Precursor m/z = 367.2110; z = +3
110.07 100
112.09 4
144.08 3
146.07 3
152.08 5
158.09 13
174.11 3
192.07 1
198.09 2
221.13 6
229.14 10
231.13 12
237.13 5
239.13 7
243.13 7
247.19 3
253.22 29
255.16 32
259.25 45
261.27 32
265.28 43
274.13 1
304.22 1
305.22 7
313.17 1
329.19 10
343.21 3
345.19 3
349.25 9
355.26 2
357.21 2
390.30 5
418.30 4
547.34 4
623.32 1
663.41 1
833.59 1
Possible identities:
- [TMTpro]-LESHPGR | 75%
- something else | 25%
Neutral mass: 1098.611 Da
Fragment matches: immonium H (110.07), immonium R-NH3 (112.09), y1-NH3 (158.09), y3 (329.19), a1 (390.30), b1 (418.30), b2 (547.34)

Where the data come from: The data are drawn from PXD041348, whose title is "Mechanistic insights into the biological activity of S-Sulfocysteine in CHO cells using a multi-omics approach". The sample originates from Cricetulus griseus. The sample: run type: fraction series; strain: CHO-K1 GS; material: cells; extract: tryptic peptides, high pH reversed-phase fraction; fraction: fraction 2. Enzymatic digestion was performed using trypsin. Acquired on timsTOF Pro.